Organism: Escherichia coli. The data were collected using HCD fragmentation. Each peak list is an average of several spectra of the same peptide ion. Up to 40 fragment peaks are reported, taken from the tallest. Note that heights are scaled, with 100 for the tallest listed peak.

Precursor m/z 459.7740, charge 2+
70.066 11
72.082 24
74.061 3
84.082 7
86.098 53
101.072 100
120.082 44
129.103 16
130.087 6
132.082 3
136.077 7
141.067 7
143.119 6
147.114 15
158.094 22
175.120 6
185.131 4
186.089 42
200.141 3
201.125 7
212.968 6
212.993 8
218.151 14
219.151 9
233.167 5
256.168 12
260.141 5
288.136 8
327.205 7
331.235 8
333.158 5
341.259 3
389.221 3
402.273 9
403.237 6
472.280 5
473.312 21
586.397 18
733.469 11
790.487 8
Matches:
1. (cam)-AGFLAAIAK - near certain, 99%
Modifications: carbamidomethylation on the N-terminus
Molecular formula: C43H71N11O11
Residues whose order the peaks leave open: none
Fragment matches: 84.082 imm K-NH3, 86.098 imm L/I, 101.072 a1, 120.082 imm F, 129.103 y1-H2O, 130.087 y1-NH3, 147.114 y1, 158.094 a2, 185.131 int LA, 186.089 b2, 200.141 y2-H2O, 201.125 y2-NH3, 218.151 y2, 256.168 int LAA, 327.205 int AAIA, 331.235 y3, 333.158 b3, 389.221 int GFLA, 402.273 y4, 403.237 int FLAA, 473.312 y5, 586.397 y6, 733.469 y7, 790.487 y8